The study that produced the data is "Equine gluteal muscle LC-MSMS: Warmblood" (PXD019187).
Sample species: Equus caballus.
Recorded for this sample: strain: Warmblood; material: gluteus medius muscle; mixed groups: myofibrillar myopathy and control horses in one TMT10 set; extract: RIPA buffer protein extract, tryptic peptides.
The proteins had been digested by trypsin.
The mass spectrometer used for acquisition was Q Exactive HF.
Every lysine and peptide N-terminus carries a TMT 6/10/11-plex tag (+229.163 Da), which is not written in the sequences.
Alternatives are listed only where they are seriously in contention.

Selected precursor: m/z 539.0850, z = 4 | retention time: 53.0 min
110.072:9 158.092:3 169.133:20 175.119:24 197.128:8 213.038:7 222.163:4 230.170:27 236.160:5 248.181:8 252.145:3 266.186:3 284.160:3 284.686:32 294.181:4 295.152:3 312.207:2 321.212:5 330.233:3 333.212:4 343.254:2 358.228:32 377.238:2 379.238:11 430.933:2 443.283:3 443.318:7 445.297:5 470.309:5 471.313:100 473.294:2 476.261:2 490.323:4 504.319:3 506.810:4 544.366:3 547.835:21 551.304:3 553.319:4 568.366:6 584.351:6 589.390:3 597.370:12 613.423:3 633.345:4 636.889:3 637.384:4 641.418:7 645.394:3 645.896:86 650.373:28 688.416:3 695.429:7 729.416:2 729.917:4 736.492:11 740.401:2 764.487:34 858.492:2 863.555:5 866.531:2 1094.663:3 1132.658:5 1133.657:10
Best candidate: QLPPVVPVSKPGALHR
Confidence in the match: firm
Mods: only the fixed ones; Molecular formula: C94[13C]8H171N25[15N]2O23; Calculated mass: 2152.3250 Da; Share of listed intensity explained: 76%; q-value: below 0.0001; Protein's organism: Equus caballus; Precursor neutral mass: 2152.311 Da; Order not fixed by the main ion series: P4-V5, G12-H15
Annotated peaks: [(110.072, "imm. H"), (158.092, "y1-NH3"), (169.133, "int. PV-CO"), (175.119, "y1"), (197.128, "int. PV"), (230.170, "intact tag"), (284.160, "int. PVS"), (294.181, "int. PPV"), (295.152, "y2-NH3"), (330.233, "a1"), (358.228, "b1"), (430.933, "y10(3+)"), (443.318, "a2"), (445.297, "int. SK"), (471.313, "b2"), (476.261, "int. PGALH"), (504.319, "y7(2+)"), (544.366, "int. VSK"), (547.835, "y8(2+)"), (553.319, "y5"), (568.366, "b3"), (597.370, "y9(2+)"), (633.345, "y6-NH3"), (636.889, "y10-H2O(2+)"), (637.384, "y10-NH3(2+)"), (641.418, "int. PVSK"), (645.896, "y10(2+)"), (650.373, "y6"), (695.429, "y11(2+)"), (736.492, "a5"), (764.487, "b5"), (863.555, "b6"), (1094.663, "y8")]